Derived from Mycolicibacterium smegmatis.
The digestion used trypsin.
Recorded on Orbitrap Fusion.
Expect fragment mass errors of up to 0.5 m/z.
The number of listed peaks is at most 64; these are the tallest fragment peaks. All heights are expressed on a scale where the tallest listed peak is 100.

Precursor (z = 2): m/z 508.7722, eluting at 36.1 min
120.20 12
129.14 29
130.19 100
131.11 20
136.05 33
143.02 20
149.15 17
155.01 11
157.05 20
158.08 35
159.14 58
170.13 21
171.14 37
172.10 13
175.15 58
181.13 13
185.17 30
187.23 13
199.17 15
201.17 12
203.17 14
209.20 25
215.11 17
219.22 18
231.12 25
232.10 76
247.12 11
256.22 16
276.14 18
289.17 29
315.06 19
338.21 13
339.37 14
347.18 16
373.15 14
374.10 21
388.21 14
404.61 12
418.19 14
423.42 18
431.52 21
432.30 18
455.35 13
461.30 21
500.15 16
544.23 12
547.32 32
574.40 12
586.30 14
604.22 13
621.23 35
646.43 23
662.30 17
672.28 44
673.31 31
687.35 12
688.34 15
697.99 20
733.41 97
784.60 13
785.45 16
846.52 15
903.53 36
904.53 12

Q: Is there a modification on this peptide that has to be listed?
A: No reportable modification.

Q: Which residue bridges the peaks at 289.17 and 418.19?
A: The residue mass of glutamate (E) is 129.04, which matches the gap of 129.02.

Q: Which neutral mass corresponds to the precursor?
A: It is 1015.530 Da, since (m/z − 1.00728) × 2 gives that value.

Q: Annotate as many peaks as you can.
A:
175.15	y1
289.17	y2
418.19	y3
547.32	y4
646.43	y5
733.41	y6
846.52	y7
903.53	y8
171.14	b2
256.22	a3
904.53	y8 isotope

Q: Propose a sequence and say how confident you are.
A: LGLSVEENR, 99%

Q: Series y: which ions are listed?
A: y1, y2, y3, y4, y5, y6, y7 and y8.

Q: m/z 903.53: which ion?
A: The m/z 903.53 peak is y8, meaning the last 8 residues (GLSVEENR), charge 1+.

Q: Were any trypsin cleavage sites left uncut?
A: No missed sites.